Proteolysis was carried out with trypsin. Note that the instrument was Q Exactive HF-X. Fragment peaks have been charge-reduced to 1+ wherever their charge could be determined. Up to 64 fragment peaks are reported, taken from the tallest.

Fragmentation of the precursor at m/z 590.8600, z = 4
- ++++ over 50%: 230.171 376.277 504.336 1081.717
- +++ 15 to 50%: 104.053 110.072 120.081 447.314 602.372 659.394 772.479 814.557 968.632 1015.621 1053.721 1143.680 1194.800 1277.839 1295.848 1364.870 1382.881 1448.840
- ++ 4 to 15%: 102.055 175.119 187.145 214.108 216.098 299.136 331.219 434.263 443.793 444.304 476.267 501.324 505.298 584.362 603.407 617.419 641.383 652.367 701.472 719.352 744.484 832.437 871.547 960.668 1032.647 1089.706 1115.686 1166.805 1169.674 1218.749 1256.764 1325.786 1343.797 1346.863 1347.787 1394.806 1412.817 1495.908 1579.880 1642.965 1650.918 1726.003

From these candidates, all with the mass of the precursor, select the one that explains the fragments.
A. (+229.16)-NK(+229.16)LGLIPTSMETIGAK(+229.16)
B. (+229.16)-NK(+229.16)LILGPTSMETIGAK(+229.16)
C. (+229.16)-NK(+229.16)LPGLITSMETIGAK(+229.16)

Answer: C, (+229.16)-NK(+229.16)LPGLITSMETIGAK(+229.16). The b and y ions that match come to 10 for A, 10 for B and 12 for C.

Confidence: confident, 99%
Fragment matches: 504.336 is y3 | 1081.717 is b6 | 230.171 is tag ion | 376.277 is y1 | 1194.800 is b7 | 1364.870 is b9-H2O | 1382.881 is b9 | 968.632 is b5 | 1295.848 is b8 | 1053.721 is a6 | 814.557 is b3 | 1277.839 is b8-H2O | 447.314 is y2 | 104.053 is immonium M | 102.055 is immonium E | 617.419 is y4 | 1642.965 is b11 | 1726.003 is b12-H2O | 1166.805 is a7 | 1495.908 is b10-H2O | 701.472 is b2